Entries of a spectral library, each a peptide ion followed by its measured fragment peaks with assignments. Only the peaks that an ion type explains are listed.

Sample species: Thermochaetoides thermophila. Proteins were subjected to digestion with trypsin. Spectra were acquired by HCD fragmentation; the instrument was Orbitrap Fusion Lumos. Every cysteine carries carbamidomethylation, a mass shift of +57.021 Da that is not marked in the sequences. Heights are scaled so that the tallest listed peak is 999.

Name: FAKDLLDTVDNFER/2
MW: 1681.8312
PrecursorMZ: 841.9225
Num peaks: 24
183.112 175 internal TV-H2O
191.117 108 a2
200.139 155 internal AK
201.122 124 internal TV
244.129 84 internal KD
342.202 68 internal DLL
357.212 148 internal KDL
444.222 78 b4-H2O
462.234 332 b4
470.296 109 internal KDLL
565.274 313 y4
575.318 279 b5
680.300 215 y5
688.402 206 b6
724.353 77 y12-NH3++
732.870 596 y12++
779.366 77 y6
880.414 525 y7
977.427 98 y8-H2O
995.441 999 y8
1108.524 992 y9
1221.608 546 y10
1336.636 861 y11
1464.743 83 y12
Confidence: confident

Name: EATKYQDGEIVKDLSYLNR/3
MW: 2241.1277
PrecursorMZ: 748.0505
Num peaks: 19
201.087 165 b2
504.776 278 y8++
565.308 144 y4
575.281 163 b5-H2O
652.340 578 y5
703.887 168 y12++
704.391 273 y12++ isotope
730.359 244 b13-H2O++
742.045 620 parent-H2O+++
765.424 578 y6
816.426 159 y14-H2O++
816.914 202 y14-NH3++
825.426 238 y14++
880.450 999 y7
906.956 391 y15++
1008.545 779 y8
1022.443 250 b9
1107.610 232 y9
1135.524 253 b10
Confidence: confident